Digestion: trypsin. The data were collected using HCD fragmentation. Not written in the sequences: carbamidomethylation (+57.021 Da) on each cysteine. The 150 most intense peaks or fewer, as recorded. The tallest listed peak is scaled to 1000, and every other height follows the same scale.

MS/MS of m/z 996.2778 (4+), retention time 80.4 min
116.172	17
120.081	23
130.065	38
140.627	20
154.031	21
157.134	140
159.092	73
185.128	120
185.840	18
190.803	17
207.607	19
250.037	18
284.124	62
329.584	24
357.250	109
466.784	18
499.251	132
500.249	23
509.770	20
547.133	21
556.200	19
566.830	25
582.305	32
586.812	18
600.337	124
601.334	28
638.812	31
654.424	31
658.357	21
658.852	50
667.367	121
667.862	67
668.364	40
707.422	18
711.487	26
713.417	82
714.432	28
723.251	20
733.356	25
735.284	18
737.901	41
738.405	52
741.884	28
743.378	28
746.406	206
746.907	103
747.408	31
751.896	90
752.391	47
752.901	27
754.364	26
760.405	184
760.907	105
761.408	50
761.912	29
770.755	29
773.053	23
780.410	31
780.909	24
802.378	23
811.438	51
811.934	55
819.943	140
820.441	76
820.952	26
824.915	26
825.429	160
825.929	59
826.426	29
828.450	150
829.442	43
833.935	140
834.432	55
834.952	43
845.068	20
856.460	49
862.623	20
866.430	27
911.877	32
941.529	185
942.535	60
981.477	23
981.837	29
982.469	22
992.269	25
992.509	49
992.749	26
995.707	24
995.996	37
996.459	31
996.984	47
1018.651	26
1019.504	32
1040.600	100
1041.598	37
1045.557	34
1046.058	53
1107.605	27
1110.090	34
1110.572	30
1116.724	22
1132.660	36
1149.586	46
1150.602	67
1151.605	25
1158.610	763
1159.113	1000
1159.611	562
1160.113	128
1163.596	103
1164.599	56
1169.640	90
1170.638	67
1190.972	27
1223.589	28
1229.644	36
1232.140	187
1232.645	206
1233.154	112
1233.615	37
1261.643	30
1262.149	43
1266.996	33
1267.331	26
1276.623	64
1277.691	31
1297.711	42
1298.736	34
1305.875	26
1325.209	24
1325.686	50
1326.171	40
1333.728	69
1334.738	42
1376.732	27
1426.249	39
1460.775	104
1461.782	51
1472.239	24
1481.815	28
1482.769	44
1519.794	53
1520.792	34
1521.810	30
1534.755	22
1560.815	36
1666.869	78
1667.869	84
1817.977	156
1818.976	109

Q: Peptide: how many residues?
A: Peptide length = 35 residues.

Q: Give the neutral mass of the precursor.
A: First m/z − 1.00728, then × 4: 3981.082 Da.

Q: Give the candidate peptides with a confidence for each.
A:
- AILDKLHNLNSNWFPEGSKPFIYQEVIDLGGEPIK	99%

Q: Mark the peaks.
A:
y_21²⁺ M+1 1159.113
y_21²⁺ 1158.610
y_21²⁺ M+2 1159.611
y_22²⁺ M+1 1232.645
y_22²⁺ 1232.140
y_9 941.529
b_13²⁺ 760.405
b_14-NH3²⁺ 825.429
y_16 1817.977
y_8 828.450
a_2 157.134
b_14²⁺ 833.935
internal PEGSK 499.251
y_21²⁺ M+3 1160.113
y_6 600.337
b_12²⁺ 667.367
b_2 185.128
y_22²⁺ M+2 1233.154
y_3 357.250
y_16 M+1 1818.976
b_13²⁺ M+1 760.907
y_13 1460.775
y_10 1040.600
y_11 1169.640
b_13-NH3²⁺ 751.896
b_14 M+1 1667.869
y_7 713.417
b_14 1666.869
immonium W 159.092
b_12 1333.728
y_11 M+1 1170.638
internal PEG 284.124
y_9 M+1 942.535
b_14-NH3²⁺ M+1 825.929
b_14²⁺ M+1 834.432
b_13 1519.794
y_19²⁺ M+1 1046.058
y_13 M+1 1461.782
b_12-NH3²⁺ 658.852
b_13²⁺ M+2 761.408
b_13-NH3²⁺ M+1 752.391
y_21-H2O²⁺ 1149.586
y_26²⁺ 1482.769
b_22²⁺ M+1 1262.149
b_12 M+1 1334.738
y_12 1297.711
y_10 M+1 1041.598
b_10 1132.660
y_19²⁺ 1045.557
y_20²⁺ 1110.090
b_13 M+1 1520.792
b_6 654.424
b_22²⁺ 1261.643
b_14-NH3²⁺ M+2 826.426
b_13²⁺ M+3 761.912
b_10²⁺ 566.830
y_23²⁺ 1325.209
immonium F 120.081
b_12-H2O²⁺ 658.357

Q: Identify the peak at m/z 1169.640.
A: Ion y_11 is the peak at m/z 1169.640: the last 11 residues (EVIDLGGEPIK), charge 1+.

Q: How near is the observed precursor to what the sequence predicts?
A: m/z (calc) = 996.2742; error = +3.6 ppm.

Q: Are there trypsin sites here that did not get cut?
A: Missed cleavage count: 1; located after K5.